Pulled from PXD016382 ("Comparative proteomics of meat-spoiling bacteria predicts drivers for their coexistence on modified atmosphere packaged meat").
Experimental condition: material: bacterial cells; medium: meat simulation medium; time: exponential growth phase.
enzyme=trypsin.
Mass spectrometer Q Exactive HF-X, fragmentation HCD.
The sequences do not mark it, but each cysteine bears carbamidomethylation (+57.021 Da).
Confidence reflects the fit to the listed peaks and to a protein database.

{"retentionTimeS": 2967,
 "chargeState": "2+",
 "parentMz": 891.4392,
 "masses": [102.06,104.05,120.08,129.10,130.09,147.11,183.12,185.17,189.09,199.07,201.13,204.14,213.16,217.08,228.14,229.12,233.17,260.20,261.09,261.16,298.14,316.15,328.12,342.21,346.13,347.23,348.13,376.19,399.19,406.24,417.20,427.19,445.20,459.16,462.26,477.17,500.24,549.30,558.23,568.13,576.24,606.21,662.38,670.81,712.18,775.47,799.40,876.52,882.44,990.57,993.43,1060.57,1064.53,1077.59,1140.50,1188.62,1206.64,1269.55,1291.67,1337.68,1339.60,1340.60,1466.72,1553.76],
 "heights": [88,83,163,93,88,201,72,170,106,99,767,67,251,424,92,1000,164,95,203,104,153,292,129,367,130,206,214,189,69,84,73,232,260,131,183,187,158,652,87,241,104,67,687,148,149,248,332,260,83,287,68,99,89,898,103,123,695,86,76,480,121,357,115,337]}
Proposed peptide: VESEMESNTILSDSLK
ID confidence: firm, 99%
Modified residues: none
Calculated mass: 1780.8401 Da
Mass error: +13.3 ppm
Explained intensity: 73%
Cleavages seen: 14 of 15
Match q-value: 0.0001
Precursor neutral mass: 1780.864 Da
Residues the ladder does not order: V1-E2
Ion assignments: 147.11 y1+ | 260.20 y2+ | 347.23 y3+ | 462.26 y4+ | 549.30 y5+ | 662.38 y6+ | 775.47 y7+ | 876.52 y8+ | 990.57 y9+ | 1077.59 y10+ | 1206.64 y11+ | 1337.68 y12+ | 1466.72 y13+ | 1553.76 y14+ | 229.12 b2+ | 316.15 b3+ | 445.20 b4+ | 576.24 b5+ | 129.10 y1-H2O+ | 130.09 y1-NH3+ | 1060.57 y10-NH3+ | 1188.62 y11-H2O+ | 298.14 b3-H2O+ | 427.19 b4-H2O+ | 558.23 b5-H2O+ | 201.13 a2+ | 417.20 a4+ | 882.44 parent-H2O++ | 189.09 internal ES-CO | 199.07 internal ES-H2O | 217.08 internal ES | 261.09 internal EM | 328.12 internal ESE-H2O | 346.13 internal ESE | 348.13 internal SEM | 477.17 internal ESEM | 102.06 Imm-E | 104.05 Imm-M